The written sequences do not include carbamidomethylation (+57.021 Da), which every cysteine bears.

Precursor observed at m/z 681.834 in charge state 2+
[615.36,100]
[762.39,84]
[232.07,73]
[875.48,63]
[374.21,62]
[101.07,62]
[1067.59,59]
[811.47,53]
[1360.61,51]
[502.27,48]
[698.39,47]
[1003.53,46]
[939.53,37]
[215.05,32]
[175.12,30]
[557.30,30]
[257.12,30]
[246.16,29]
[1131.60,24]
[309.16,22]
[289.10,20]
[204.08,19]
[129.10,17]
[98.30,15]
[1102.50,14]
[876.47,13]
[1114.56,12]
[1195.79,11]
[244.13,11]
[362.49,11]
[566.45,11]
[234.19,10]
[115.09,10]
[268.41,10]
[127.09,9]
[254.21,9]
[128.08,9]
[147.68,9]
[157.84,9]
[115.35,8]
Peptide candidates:
1) ACQQLM(ox)LQQAR (near certain, 99%)
Elemental formula: C54H95N19O18S2
Theoretical neutral mass: 1361.6544 Da
Bond coverage: 9 of 10
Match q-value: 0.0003
Protein match: 2S seed storage protein 1 (AT2S1, P15457)
Organism: Arabidopsis thaliana
Order not shown by the fragments: A1-C2
Peak labels:
[615.36,100] y5
[762.39,84] y6
[232.07,73] b2
[875.48,63] y7
[374.21,62] y3
[101.07,62] Imm-Q
[1067.59,59] y9-CH4SO
[811.47,53] none
[1360.61,51] none
[502.27,48] y4
[698.39,47] y6-CH4SO
[1003.53,46] y8
[939.53,37] none
[215.05,32] none
[175.12,30] y1
[557.30,30] none
[257.12,30] int QQ
[246.16,29] y2
[1131.60,24] y9
[309.16,22] none
[289.10,20] int CQ
[204.08,19] a2
[129.10,17] none
[98.30,15] none
[1102.50,14] none
[876.47,13] none
[1114.56,12] y9-NH3
[1195.79,11] none
[244.13,11] none
[362.49,11] none
[566.45,11] none
[234.19,10] none
[115.09,10] none
[268.41,10] none
[127.09,9] none
[254.21,9] none
[128.08,9] none
[147.68,9] none
[157.84,9] none
[115.35,8] none

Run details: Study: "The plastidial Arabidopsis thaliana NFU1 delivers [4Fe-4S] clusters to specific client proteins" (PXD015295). The material is from Arabidopsis thaliana. The sample: material: seedlings; time: 14 days; extract: anti-GFP co-immunoprecipitate. Enzyme used for proteolysis: trypsin. Measured on Q Exactive. These are deconvoluted peaks, so an ion of higher charge, the precursor included, can appear at its 1+ m/z.